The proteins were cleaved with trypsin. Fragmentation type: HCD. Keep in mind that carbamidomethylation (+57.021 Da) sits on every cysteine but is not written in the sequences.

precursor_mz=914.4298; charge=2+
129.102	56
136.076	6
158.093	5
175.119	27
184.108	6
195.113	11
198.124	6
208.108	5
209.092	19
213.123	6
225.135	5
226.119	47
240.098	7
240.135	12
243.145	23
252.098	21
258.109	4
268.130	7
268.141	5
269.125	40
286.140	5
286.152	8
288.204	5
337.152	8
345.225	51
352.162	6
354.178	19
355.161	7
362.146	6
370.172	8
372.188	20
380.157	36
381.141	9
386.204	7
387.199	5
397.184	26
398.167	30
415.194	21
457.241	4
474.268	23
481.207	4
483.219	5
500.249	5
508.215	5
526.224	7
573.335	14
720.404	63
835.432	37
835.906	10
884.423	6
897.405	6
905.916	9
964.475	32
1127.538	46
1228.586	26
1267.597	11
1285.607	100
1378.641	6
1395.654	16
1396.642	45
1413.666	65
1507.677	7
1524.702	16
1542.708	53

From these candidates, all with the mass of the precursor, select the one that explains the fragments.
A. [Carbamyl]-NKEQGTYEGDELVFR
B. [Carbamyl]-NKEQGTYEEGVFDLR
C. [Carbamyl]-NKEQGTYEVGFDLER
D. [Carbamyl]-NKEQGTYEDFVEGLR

D, namely [Carbamyl]-NKEQGTYEDFVEGLR. The b and y ion matches total 11 for A, 12 for B, 12 for C and 16 for D.

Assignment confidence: 0.99
Peak identities: 136.076 [imm Y], 158.093 [y1-NH3+], 175.119 [y1+], 240.098 [internal EQ-H2O], 258.109 [internal EQ], 268.130 [internal VEG-H2O], 268.141 [b2-H2O+], 269.125 [b2-NH3+], 286.140 [internal VEG], 286.152 [b2+], 288.204 [y2+], 345.225 [y3+], 386.204 [internal KEQ], 387.199 [a3+], 397.184 [b3-H2O+], 398.167 [b3-NH3+], 415.194 [b3+], 457.241 [y4-NH3+], 474.268 [y4+], 526.224 [b4-NH3+], 573.335 [y5+], 720.404 [y6+], 835.432 [y7+], 835.906 [y14++], 905.916 [precursor-NH3++], 964.475 [y8+], 1127.538 [y9+], 1228.586 [y10+], 1267.597 [y11-H2O+], 1285.607 [y11+], 1395.654 [y12-H2O+], 1396.642 [y12-NH3+], 1413.666 [y12+], 1524.702 [y13-H2O+], 1542.708 [y13+]